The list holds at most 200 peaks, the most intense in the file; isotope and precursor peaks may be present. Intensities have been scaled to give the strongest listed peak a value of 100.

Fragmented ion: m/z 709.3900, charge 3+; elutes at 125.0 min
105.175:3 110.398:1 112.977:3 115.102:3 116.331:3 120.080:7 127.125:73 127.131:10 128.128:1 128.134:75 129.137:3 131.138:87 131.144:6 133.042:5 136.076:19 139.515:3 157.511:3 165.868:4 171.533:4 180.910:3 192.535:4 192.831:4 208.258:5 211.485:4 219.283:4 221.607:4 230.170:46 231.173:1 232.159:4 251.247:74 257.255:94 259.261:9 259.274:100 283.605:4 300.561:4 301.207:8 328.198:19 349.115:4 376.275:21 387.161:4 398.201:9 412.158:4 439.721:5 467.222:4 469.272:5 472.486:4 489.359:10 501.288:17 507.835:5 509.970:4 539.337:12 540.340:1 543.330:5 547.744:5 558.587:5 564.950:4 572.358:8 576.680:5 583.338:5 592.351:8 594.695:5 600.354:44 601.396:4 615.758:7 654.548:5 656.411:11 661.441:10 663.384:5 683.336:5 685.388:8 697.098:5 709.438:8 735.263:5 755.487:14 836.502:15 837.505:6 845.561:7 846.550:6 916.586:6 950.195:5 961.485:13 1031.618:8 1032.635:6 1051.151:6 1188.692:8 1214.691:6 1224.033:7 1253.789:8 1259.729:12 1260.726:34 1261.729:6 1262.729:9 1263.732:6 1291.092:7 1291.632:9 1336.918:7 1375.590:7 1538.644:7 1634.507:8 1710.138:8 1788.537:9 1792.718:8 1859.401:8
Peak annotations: 376.275 [y1 +K[TMT6plex]], 539.337 [y2 +Y], 836.502 [y5 +PSI], 301.207 [b1 +[TMT6plex]-A], 583.338 [b5], 961.485 [b8 +TYN], 136.076 [imm Y], 230.170 [cleaved tag], 127.125 [tag reporter], 127.131 [tag reporter], 128.128 [tag reporter], 128.134 [tag reporter], 129.137 [tag reporter], 131.138 [tag reporter], 131.144 [tag reporter], 231.173 [cleaved tag M+1], 540.340 [y2 M+1], 837.505 [y5 M+1]
Candidate sequences:
1. [TMT6plex]-APGAGTYNVTEPSIYK[TMT6plex]: fairly confident
Modifications: a TMT 6/10/11-plex tag on the N-terminus and a TMT 6/10/11-plex tag on K16 | Elemental formula: C91[13C]8H154N20[15N]2O29 | Calculated mass: 2125.1461 Da | Precursor mass error: +1.0 ppm | Bond coverage: 6 of 15 | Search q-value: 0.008 | Source protein: Outer dense fiber protein 3 (MGAL_10B080979, A0A8B6DGA0) | Protein positions: 176-191 | Measured neutral mass: 2125.148 Da | Order not shown by the fragments: P2-G5, T6-N8, V9-E11, P12-I14

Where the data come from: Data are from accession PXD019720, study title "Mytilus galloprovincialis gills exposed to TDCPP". Organism of origin: Mytilus galloprovincialis. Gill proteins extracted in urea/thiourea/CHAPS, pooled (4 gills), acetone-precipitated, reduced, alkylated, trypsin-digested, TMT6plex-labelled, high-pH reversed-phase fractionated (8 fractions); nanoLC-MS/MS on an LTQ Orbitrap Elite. Conditions of this sample: run type: fraction series; material: gills; mixed conditions: control, solvent control (acetone) and TDCPP 10 µg/L at 7 and 28 days; extract: high pH reversed-phase peptide fraction; fraction: fraction 4. Cleavage enzyme: trypsin. The instrument was LTQ Orbitrap Elite.